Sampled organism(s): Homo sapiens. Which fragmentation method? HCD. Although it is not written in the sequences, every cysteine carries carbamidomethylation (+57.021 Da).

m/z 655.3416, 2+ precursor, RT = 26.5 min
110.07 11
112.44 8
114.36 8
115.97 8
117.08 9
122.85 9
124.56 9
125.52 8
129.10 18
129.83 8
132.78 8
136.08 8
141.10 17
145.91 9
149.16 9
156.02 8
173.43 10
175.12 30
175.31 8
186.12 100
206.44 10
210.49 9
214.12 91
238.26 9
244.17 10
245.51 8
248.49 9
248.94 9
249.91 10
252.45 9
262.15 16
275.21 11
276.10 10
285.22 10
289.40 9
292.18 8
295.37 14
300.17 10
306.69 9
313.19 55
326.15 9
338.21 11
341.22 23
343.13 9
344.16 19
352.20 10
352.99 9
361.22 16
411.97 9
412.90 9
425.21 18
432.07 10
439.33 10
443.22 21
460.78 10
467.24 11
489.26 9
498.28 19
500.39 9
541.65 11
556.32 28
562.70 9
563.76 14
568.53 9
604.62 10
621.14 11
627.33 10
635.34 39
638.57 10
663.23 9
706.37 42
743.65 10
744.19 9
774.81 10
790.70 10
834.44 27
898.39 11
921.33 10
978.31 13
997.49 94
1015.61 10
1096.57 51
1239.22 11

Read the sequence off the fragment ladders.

The 2+ precursor ion, m/z 655.3416, has neutral mass 1308.669 Da.

Stepping through the y ions from the C-terminus, beginning from water plus a proton (19.018):
y1 175.12: +156.10 = R
y2 262.15: +87.03 = S
y3 361.22: +99.07 = V
y4 498.28: +137.06 = H
y5 635.34: +137.06 = H
y6 706.37: +71.03 = A
y7 834.44: +128.07 = Q
y8 997.49: +163.05 = Y
y9 1096.57: +99.08 = V
End of the y ladder to MH+: 213.11 = a gap (could be G + R, or N + V, in either order)

Here is the b series, read from the N-terminus and starting from a proton (1.007):
b2 214.12: +213.11 = a gap (could be G + R, or N + V, in either order)
b3 313.19: +99.07 = V

Combined: {213.11}VYQAHHVSR. These steps give only the mass of each gap.

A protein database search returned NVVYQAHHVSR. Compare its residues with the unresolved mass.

213.11 Da is NV, whose residues add up to 213.111.
Calculated mass 1308.669 Da; observed 1308.669 Da.

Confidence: 0.99
Explained peaks: y1 175.12 | y2 262.15 | y3 361.22 | y4 498.28 | y5 635.34 | y6 706.37 | y7 834.44 | y8 997.49 | y9 1096.57 | b2 214.12 | b3 313.19 | a2 186.12 | imm H 110.07 | imm Y 136.08